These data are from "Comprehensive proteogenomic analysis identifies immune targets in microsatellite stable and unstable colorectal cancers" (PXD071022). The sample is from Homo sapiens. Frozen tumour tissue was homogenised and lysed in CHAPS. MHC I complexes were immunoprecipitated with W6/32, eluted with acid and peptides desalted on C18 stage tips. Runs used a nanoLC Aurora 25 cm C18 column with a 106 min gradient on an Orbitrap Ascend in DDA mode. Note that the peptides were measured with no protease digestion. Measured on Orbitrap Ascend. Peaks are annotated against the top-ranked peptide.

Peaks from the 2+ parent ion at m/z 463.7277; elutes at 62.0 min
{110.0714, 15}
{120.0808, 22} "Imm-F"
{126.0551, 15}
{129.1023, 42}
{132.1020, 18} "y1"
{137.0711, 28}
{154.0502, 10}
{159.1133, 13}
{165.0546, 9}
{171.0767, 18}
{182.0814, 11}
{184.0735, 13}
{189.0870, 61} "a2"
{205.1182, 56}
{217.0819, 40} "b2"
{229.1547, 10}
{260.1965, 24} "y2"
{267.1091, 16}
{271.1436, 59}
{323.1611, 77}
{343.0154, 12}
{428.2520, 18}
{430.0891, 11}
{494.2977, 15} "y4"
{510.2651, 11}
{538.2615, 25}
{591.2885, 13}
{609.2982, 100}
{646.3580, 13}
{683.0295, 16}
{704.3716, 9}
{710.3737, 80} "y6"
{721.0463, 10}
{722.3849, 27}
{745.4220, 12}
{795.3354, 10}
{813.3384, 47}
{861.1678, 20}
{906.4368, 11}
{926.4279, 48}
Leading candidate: SETDSFKL - 0.95
PTMs: none | Formula: C40H63N9O16 | Share of listed intensity explained: 25% | Bonds covered: 4 of 7 | From protein: Synergin gamma (SYNRG, Q9UMZ2) | Protein positions: 1275-1282 | Species: Homo sapiens | Order not shown by the fragments: S1-E2, T3-D4, S5-F6